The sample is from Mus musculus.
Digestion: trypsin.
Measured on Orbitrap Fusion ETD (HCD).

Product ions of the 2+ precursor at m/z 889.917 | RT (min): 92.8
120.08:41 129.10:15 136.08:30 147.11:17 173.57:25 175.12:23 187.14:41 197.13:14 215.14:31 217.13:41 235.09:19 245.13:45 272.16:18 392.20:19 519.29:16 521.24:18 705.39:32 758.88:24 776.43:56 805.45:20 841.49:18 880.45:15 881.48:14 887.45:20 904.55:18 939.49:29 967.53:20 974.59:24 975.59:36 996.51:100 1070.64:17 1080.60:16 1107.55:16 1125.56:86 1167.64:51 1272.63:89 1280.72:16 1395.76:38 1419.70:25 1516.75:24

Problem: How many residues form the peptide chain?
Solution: Length: 16 residues.

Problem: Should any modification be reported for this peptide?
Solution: Yes. On the peptide: methylthio (MMTS) blocking on C1.

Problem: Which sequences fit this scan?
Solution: C[Methylthio]LPFFEGYASVLSGSR
ID confidence: 99%
Could also be: none close

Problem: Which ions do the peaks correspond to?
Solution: 996.51 y10; 1272.63 y12; 1125.56 y11; 776.43 y8; 245.13 y2-NH3; 120.08 immonium F; 705.39 y7; 136.08 immonium Y; 939.49 y9; 1419.70 y13; 1516.75 y14; 758.88 y14++; 175.12 y1; 235.09 a2; 392.20 internal PFF; 521.24 internal PFFE; 519.29 y5; 1107.55 y11-H2O

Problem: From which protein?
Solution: Secretoglobin family 2B member 20 (Scgb2b20, Q9JI02), residues 24 to 39.